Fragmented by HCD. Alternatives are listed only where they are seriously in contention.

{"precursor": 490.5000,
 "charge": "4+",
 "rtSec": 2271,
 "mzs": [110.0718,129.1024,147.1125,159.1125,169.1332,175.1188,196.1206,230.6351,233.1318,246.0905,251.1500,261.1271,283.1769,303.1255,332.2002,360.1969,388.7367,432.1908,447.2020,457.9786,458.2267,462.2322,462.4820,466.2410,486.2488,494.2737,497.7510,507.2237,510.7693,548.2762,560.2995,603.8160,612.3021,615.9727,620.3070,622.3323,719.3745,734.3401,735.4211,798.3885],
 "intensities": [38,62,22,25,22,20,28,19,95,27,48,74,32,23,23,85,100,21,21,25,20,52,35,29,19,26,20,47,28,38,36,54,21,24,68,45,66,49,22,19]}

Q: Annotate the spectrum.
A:
- y1 +R, 175.1188
- y3^2+ +ER, 230.6351
- y7^2+, 497.7510
- y8^2+ +T, 548.2762
- y9^2+ +Q, 612.3021
- y11^2+ +ED, 734.3401
- y12^2+ +K, 798.3885
- y14^3+ +HL, 615.9727
- y14^4+, 462.2322
- b2 +LH, 251.1500
- b6-NH3, 719.3745
- b10-H2O^2+, 620.3070
- p-NH3^4+, 486.2488
- H immonium, 110.0718
- y14^4+ isotope, 462.4820

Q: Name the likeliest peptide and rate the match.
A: LHLKEDQTEYLEERR, probability 90%